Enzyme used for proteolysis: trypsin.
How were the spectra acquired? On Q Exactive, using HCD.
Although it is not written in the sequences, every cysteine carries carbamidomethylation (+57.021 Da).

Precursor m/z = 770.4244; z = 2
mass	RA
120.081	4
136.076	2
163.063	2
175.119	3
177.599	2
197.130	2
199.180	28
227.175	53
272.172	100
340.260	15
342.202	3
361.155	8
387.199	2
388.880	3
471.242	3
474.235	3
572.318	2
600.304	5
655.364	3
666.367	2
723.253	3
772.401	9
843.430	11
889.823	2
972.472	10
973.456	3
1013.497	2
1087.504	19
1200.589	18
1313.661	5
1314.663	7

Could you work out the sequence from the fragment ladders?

The precursor at m/z 770.4244, charge 2+, has a neutral mass of 1538.834 Da.

From a start of water plus a proton (19.018), the y ions read from the C-terminal end:
y1 175.119: +156.101 = R
y2 272.172: +97.053 = P
y3 387.199: +115.027 = D
y5 600.304: +213.105 = maybe G + R, or N + V; order not shown
y7 772.401: +172.097 = maybe A + T; order not shown
y8 843.430: +71.029 = A
y9 972.472: +129.042 = E
y10 1087.504: +115.032 = D
y11 1200.589: +113.085 = L/I
y12 1313.661: +113.072 = L/I
Taking the last y ion from MH+ leaves 226.18 = tentatively L/I + L/I

Here is the b series, read from the N-terminus and starting from a proton (1.007):
b2 227.175: +226.168 = tentatively L/I + L/I
b3 340.260: +113.085 = L/I

Sequence with mass gaps: [gap 226.168]LLDEA[gap 172.097][gap 213.105]DPR. Mass does not tell L from I, so L stands for either.

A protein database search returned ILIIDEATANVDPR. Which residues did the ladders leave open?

- IL: calculated 226.168, observed 226.168
- TA: calculated 172.085, observed 172.097
- NV: calculated 213.111, observed 213.105
The peptide's calculated mass is 1538.830 Da.

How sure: very strong
Annotation:
  272.172 y2
  227.175 b2
  199.180 a2
  1087.504 y10
  1200.589 y11
  340.260 b3
  843.430 y8
  972.472 y9
  772.401 y7
  600.304 y5
  1313.661 y12
  471.242 int IIDE
  175.119 y1
  342.202 int IID
  387.199 y3